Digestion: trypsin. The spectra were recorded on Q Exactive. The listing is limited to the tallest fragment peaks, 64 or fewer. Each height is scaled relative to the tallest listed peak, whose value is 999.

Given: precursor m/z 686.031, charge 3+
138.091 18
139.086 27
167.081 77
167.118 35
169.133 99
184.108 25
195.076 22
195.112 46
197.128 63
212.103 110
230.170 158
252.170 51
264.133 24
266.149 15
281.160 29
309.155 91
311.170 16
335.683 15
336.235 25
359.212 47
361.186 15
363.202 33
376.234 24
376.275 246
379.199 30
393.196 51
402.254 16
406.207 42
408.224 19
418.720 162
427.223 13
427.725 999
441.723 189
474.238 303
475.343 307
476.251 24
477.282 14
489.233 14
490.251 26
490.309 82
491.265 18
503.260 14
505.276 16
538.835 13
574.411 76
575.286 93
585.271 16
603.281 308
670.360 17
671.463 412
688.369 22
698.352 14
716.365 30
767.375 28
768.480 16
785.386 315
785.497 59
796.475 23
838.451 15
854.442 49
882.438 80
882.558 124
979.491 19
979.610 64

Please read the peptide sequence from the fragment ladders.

From precursor m/z 686.031 and charge 3+, the neutral mass comes to 2055.071 Da.

y ions, from the C-terminus, starting at water plus a proton (19.018):
y1 376.275: +357.257 = K(+229.16)
y2 475.343: +99.068 = V
y3 574.411: +99.068 = V
y4 671.463: +97.052 = P
y6 882.558: +211.095 = maybe N + P; order not shown
y7 979.610: +97.052 = P
Gap from the last y ion to MH+: 1076.47 = an open gap

Beginning at a proton (1.007), read the b ions from the N-terminus:
b1 359.212: +358.205 = E with the terminal +229.16
b2 474.238: +115.026 = D
b3 603.281: +129.043 = E
b4 716.365: +113.084 = L/I

The complement of y 979.610 lies 361.11 from b 716.365: an open gap

These steps get as far as [TMT6plex]-EDEL(361.11 Da)P(211.095 Da)PVVK[TMT6plex], leaving the gaps open. Read L as L or I.

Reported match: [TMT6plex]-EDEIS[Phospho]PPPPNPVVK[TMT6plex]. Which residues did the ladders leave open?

361.11 Da is S[Phospho]PP, whose residues add up to 361.104.
211.095 Da is PN, whose residues add up to 211.096.
The whole peptide comes to 2055.070 Da, against 2055.071 measured.

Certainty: 0.99
Fragment annotation:
671.463  y_4
785.386  b_5-H3PO4
603.281  b_3
475.343  y_2
474.238  b_2
376.275  y_1
230.170  cleaved tag
882.558  y_6
212.103  PN internal
169.133  PV-CO internal
575.286  a_3
309.155  PPN internal
490.309  y_7(2+)
882.438  b_6-H3PO4
574.411  y_3
979.610  y_7
197.128  PV internal
359.212  b_1
195.112  PP internal
406.207  PPPN internal
167.118  PP-CO internal
716.365  b_4
336.235  y_4(2+)
184.108  PN-CO internal
688.369  a_4
979.491  b_7-H3PO4
408.224  PNPV internal
505.276  PPNPV internal
585.271  b_3-H2O
768.480  y_5-NH3
311.170  NPV internal
503.260  PPPPN internal
698.352  b_4-H2O
538.835  y_8(2+)